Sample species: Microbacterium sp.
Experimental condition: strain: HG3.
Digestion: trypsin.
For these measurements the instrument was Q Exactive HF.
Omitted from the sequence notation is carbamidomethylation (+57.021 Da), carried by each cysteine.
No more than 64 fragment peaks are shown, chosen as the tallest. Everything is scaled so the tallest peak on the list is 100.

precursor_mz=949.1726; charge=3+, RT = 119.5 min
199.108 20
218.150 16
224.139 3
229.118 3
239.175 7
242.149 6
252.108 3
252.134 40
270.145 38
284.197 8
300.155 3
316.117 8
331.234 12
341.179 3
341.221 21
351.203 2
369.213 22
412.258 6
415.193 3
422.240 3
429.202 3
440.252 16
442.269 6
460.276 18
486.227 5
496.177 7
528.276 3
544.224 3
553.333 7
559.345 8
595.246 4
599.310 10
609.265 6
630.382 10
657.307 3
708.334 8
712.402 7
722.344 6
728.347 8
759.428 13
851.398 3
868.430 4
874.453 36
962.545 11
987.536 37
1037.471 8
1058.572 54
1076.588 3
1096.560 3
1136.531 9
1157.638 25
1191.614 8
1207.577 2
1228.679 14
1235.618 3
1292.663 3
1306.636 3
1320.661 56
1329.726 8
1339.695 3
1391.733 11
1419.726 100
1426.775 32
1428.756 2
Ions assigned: 218.150 is y2, 331.234 is y3, 460.276 is y4, 559.345 is y5, 630.382 is y6, 759.428 is y7, 874.453 is y8, 987.536 is y9, 1058.572 is y10, 1157.638 is y11, 1228.679 is y12, 1329.726 is y13, 1426.775 is y14, 284.197 is b3, 712.402 is b6, 962.545 is b8, 1076.588 is b9, 1191.614 is b10, 1320.661 is b11, 1419.726 is b12, 442.269 is y4-H2O, 1292.663 is a11, 1391.733 is a12, 199.108 is int PT, 229.118 is int EV, 242.149 is int AVA, 252.108 is int HN, 252.134 is int PTA-H2O, 270.145 is int PTA, 300.155 is int AID, 369.213 is int VPTA, 440.252 is int PTAVA, 496.177 is int HNDE, 553.333 is int PTAVAI
Proposed peptides: {"IAVWEILHNDEVPTAVAIDEAVELAK": "99%"}
Mods: none
Theoretical neutral mass: 2844.4909 Da
Precursor mass error: +1.8 ppm
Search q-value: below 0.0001
Order not fixed by the main ion series: I1-V3, W4-I6, L7-H8, A25-K26